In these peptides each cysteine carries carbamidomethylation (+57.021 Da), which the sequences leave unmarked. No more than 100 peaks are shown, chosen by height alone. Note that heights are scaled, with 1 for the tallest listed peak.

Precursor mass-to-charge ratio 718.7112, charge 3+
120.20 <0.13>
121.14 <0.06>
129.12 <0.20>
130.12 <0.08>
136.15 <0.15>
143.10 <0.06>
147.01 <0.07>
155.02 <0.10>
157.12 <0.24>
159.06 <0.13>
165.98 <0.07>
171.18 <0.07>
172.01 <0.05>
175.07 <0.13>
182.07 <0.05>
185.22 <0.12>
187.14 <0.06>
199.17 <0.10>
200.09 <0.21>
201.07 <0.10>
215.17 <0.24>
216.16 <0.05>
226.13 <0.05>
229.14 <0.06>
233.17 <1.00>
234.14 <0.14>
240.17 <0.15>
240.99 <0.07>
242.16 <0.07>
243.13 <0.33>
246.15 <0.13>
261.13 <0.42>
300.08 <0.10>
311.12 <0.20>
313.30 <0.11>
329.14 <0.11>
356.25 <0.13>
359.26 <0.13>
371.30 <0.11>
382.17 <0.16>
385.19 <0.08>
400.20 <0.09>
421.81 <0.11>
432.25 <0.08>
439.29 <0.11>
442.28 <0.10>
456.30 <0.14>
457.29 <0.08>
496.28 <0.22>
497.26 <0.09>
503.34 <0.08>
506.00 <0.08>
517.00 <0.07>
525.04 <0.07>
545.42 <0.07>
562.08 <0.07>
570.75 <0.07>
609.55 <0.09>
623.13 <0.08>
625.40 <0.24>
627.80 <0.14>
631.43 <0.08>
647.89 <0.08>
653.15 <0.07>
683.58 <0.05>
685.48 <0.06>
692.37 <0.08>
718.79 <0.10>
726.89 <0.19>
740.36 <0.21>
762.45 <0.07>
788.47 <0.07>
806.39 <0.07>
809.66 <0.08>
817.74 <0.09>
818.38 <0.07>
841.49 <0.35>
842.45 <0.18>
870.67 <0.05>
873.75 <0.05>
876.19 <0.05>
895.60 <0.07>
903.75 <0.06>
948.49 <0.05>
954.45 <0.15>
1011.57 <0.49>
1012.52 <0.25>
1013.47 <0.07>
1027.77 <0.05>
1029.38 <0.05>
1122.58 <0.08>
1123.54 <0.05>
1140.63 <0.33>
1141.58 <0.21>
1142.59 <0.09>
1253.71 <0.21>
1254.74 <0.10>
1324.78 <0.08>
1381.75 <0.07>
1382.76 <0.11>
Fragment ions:
120.20: imm(F)
157.12: y1-H2O
175.07: y1
229.14: y2-NH3
233.17: a2
246.15: y2
261.13: b2
313.30: y5++
356.25: b3-H2O
359.26: y3
496.28: y4
497.26: y4 isotope
503.34: b4
570.75: y10++
625.40: y5
627.80: y11++
631.43: b5
685.48: b6-NH3
726.89: y14++
740.36: y6
762.45: y15++
841.49: y7
842.45: y7 isotope
954.45: y8
1011.57: y9
1012.52: y9 isotope
1122.58: y10-H2O
1140.63: y10
1141.58: y10 isotope
1253.71: y11
1254.74: y11 isotope
1324.78: y12
1381.75: y13
Assignment: FILEQAAGALEGLTDEHLAR
Confidence in the match: high
PTMs: none | Elemental formula: C95H152N26O31 | Calculated mass: 2153.1117 Da | Cleavages seen: 17 of 19 | Protein: L-erythrulose-1-phosphate isomerase (lerI, A0R756) | Protein positions: 153-172 | Protein's organism: Mycolicibacterium smegmatis | Precursor neutral mass: 2153.112 Da | Order not fixed by the main ion series: F1-I2, L3-E4

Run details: The sample derives from Mycolicibacterium smegmatis. The sample: material: whole cells; medium: Middlebrook 7H9; time: mid-exponential phase (OD600 0.8); genotype: nagA deletion mutant. The protease used was trypsin. Acquisition was done on Orbitrap Fusion. Expect fragment mass errors of up to 0.5 m/z.